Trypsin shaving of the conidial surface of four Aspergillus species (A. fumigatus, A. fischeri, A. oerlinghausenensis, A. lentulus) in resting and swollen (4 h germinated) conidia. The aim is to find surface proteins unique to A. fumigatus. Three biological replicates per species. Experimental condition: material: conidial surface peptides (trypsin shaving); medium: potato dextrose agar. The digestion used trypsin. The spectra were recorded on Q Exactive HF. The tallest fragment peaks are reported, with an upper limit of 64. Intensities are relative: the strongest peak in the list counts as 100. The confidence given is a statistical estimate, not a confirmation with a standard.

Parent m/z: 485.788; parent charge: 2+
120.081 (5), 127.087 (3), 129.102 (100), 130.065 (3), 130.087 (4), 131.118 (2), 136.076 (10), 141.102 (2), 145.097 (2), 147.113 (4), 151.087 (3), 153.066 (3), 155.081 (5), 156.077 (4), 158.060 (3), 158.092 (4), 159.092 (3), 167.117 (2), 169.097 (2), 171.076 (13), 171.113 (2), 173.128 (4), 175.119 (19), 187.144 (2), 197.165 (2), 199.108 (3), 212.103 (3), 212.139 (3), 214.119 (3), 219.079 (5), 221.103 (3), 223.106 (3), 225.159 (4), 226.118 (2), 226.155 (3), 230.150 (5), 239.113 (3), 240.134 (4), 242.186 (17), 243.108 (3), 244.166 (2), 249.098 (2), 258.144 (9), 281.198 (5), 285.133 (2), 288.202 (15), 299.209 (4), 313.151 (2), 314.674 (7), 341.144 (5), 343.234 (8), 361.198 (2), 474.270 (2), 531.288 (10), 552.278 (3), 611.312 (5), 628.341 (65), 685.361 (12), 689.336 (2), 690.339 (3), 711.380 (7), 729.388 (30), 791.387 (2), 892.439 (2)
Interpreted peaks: internal PG-CO at 127.087; internal PG at 155.081; y1-NH3 at 158.092; internal TP-CO at 171.113; y1 at 175.119; internal TP at 199.108; internal PGG at 212.103; internal KT-H2O at 212.139; b2-NH3 at 225.159; internal KT at 230.150; b2 at 242.186; y2 at 288.202; internal TPGG at 313.151; y6(2+) at 314.674; internal PGGE at 341.144; b3 at 343.234; y4 at 474.270; y5 at 531.288; y6-NH3 at 611.312; y6 at 628.341; y7-H2O at 711.380; y7 at 729.388
ID: IKTPGGELR [0.99]
PTMs: none | Monoisotopic mass: 969.5607 Da | Explained intensity: 47% | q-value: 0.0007 | Residues whose order the peaks leave open: I1-K2, G6-E7